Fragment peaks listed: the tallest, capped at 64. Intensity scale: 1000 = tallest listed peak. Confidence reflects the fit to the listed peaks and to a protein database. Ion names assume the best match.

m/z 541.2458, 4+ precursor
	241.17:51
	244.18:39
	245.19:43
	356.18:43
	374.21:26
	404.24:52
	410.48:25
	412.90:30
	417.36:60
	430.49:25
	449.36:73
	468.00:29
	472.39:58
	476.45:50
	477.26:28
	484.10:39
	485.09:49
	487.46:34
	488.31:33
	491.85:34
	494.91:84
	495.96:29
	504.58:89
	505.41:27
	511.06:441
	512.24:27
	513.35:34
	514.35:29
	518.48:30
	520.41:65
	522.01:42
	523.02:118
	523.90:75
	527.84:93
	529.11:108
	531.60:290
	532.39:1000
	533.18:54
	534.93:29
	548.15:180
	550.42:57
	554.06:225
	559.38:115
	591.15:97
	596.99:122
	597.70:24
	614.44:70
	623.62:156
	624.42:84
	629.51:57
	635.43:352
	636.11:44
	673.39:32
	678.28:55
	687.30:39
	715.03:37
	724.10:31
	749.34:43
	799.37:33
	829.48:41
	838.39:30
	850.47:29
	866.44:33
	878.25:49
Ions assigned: 494.91 = y8^2, 623.62 = y10^2, 511.06 = y13^3, 554.06 = y14^3, 596.99 = y15^3, 635.43 = y16^3, 374.21 = b3, 523.02 = b9^2, 548.15 = y14-H2O^3, 559.38 = y9^2 or b14^3
Peptide call: EEDEEGKVEEEKDEDKPK
Probability correct: 99%
Other candidates: none
Molecular formula: C88H140N22O41
Calculated mass: 2160.9546 Da
Mass error: -0.2 ppm
Matched intensity: 33%
Cleavages seen: 7 of 17
Precursor neutral mass: 2160.954 Da
Order not shown by the fragments: G6-V8, E11-K18

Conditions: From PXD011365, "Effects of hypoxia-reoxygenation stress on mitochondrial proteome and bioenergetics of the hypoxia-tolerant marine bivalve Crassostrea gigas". This one is from Magallana gigas. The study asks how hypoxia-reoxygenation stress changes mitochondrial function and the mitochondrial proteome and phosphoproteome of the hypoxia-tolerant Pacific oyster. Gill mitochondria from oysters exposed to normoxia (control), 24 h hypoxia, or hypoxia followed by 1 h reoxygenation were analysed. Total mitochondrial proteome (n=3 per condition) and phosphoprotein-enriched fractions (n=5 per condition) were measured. The sample: material: gill mitochondria; extract: phosphoprotein-enriched mitochondrial proteins. Protease for the digest: trypsin. Ion dissociation was performed by CID. MS2 resolution: low (0.5 m/z tolerance).